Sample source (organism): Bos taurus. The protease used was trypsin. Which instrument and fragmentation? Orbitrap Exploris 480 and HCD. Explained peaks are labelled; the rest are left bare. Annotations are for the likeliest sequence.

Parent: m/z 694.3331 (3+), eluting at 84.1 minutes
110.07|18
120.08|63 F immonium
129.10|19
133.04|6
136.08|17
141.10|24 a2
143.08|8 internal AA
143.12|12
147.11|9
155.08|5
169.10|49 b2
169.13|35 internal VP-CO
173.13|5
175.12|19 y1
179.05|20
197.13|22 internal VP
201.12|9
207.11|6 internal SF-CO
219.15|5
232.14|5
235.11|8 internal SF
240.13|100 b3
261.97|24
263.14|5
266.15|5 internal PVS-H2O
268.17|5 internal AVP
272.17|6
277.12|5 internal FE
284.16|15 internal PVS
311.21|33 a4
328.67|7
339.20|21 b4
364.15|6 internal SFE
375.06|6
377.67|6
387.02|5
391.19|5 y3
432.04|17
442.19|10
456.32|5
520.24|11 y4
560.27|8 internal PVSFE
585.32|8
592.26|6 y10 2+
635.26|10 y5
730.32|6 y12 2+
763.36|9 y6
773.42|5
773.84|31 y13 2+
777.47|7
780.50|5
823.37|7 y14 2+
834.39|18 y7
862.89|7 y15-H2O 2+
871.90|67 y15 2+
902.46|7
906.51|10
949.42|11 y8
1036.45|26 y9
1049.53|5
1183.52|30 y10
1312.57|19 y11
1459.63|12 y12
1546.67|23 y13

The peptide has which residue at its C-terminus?
Arginine, i.e. R.

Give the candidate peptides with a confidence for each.
1) PAAVPVSFEFSDAKDESER, 99%